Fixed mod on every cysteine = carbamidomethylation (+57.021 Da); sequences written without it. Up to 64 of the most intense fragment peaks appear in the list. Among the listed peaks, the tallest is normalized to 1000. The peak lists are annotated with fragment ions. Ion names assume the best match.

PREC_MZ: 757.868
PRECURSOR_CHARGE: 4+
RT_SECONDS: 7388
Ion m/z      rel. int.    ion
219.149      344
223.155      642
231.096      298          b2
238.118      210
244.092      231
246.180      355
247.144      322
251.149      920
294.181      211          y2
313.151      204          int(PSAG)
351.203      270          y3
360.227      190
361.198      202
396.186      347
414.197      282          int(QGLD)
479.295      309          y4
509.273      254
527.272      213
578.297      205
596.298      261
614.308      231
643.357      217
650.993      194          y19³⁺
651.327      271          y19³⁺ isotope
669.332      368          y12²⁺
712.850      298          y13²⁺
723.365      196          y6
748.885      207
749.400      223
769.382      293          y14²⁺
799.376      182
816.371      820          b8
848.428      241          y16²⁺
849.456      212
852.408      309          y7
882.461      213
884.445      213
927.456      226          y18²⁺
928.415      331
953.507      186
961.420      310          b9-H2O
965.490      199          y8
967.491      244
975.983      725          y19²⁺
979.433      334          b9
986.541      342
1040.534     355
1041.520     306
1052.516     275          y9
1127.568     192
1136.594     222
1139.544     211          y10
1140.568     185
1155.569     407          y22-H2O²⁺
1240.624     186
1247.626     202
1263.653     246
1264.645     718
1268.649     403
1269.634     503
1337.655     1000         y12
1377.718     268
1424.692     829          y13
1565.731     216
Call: TEATQGLDYVPSAGTISPTSSLEEDKGFK
Probability: 0.99
Not ruled out: nothing close
Modifications: none | Molecular formula: C131H206N32O50 | Calculated monoisotopic mass: 3027.4561 Da | Matched intensity: 44% | Bonds covered: 17 of 28 | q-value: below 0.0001 | Measured neutral mass: 3027.443 Da | Order taken from the database: T1-E2, A3-D8, S12-A13, G14-T15, P18-T19, E24-D25, F28-K29

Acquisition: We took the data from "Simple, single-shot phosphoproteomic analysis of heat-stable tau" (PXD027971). The study's record names Macaca mulatta and Rattus norvegicus. Sample details: material: dorsolateral prefrontal cortex; time: 19.5 years of age; age group: aged, low tau phosphorylation; extract: heat-stable fraction, total lysate (unenriched). The protease here was trypsin. MS/MS acquired on Q Exactive.